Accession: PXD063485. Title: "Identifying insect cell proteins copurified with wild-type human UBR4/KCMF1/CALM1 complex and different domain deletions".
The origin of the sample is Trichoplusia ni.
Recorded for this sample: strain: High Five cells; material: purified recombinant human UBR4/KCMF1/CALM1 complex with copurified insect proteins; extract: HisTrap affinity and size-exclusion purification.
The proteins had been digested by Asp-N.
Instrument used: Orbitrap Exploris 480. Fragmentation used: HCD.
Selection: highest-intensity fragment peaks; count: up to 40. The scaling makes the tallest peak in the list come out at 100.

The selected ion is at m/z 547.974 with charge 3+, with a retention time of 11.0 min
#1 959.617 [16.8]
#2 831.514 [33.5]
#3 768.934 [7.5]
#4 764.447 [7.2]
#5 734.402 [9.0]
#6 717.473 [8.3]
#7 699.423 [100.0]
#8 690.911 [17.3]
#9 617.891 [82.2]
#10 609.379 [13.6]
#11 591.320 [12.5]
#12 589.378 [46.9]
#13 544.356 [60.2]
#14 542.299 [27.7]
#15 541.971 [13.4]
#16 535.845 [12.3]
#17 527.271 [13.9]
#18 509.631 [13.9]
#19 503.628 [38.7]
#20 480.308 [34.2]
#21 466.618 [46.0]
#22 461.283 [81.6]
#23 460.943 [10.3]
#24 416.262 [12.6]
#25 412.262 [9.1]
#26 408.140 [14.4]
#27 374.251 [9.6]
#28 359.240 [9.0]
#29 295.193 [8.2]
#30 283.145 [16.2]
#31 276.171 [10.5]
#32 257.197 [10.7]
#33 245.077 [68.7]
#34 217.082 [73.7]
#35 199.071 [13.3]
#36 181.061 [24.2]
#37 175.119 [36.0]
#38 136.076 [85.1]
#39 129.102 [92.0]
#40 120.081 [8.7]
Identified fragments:
- 175.119: y1
- 374.251: y3
- 461.283: y4
- 589.378: y5
- 295.193: y5^2
- 717.473: y6
- 359.240: y6^2
- 831.514: y7
- 416.262: y7^2
- 959.617: y8
- 480.308: y8^2
- 544.356: y9^2
- 617.891: y10^2
- 412.262: y10^3
- 699.423: y11^2
- 466.618: y11^3
- 509.631: y12^3
- 245.077: b2
- 408.140: b3
- 527.271: b8^2
- 591.320: b9^2
- 734.402: b12^2
- 535.845: y9-NH3^2
- 609.379: y10-NH3^2
- 690.911: y11-NH3^2
- 217.082: a2
- 541.971: p-H2O^3
- 542.299: p-NH3^3
- 257.197: int KK
- 276.171: int FK
- 120.081: immonium F
- 136.076: immonium Y
Match: DEYFKKNKKSAKR [99%]
Modified residues: none; Matched intensity: 83%; Backbone bonds with an ion: 11 of 12; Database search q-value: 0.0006; From protein: Large ribosomal subunit protein eL6 (LOC113503104, A0A7E5WJ27); Residues: 191-203; Organism: Trichoplusia ni; Measured neutral mass: 1640.900 Da; Order taken from the database: A11-K12